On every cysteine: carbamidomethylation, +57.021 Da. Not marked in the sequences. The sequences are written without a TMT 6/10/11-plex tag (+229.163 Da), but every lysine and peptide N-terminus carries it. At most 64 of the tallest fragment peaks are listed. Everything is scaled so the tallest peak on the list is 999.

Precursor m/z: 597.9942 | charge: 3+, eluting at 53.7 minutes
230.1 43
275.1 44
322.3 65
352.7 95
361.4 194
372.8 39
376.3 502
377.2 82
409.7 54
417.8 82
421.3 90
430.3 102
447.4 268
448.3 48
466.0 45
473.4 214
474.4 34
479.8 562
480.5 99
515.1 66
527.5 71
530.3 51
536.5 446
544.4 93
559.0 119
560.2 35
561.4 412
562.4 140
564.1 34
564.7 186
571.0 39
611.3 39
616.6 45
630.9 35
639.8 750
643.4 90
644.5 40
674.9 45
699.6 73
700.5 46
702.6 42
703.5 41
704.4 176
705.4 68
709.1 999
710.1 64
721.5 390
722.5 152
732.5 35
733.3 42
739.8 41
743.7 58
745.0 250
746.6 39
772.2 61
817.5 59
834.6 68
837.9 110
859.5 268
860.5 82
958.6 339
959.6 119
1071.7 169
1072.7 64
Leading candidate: ADNITDVICNAK
Certainty: 0.99
Modified residues: only the fixed ones; Share of listed intensity explained: 68%; Bonds covered: 9 of 11; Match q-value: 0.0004; Protein: Gfo/Idh/MocA-like oxidoreductase N-terminal domain-containing protein (PCAL00307_LOCUS3702, A0A7S3ZMT5); Organism: Pelagomonas calceolata
Labelled peaks: 361.4: y4(2+); 376.3: y1; 377.2: y1 M+1; 417.8: y5(2+); 421.3: b6-18(2+); 430.3: b6(2+); 447.4: y2; 448.3: y2 M+1; 479.8: b7(2+); 527.5: b8-18(2+); 530.3: b3; 536.5: b8(2+); 544.4: y3-17; 561.4: y3; 562.4: y3 M+1; 643.4: b4; 644.5: b4 M+1; 704.4: y4-17; 705.4: y4-17 M+1; 709.1: b11(2+); 721.5: y4; 722.5: y4 M+1; 746.6: y11(2+); 817.5: y5-17; 834.6: y5; 859.5: b6; 860.5: b6 M+1; 958.6: b7; 959.6: b7 M+1; 1071.7: b8; 1072.7: b8 M+1

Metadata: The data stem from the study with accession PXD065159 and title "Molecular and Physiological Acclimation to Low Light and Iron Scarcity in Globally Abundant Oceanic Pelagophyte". The sample derives from Pelagomonas calceolata. Sample conditions: strain: CCMP1756; material: cells; medium: Aquil synthetic seawater; mixed conditions: iron replete, deplete and resupply at high and low light, day and night, plus pooled reference; fraction: 9. Digested with trypsin. Instrument: LTQ Orbitrap Velos, CID. Low-resolution MS/MS; allow 0.5 m/z on fragment masses.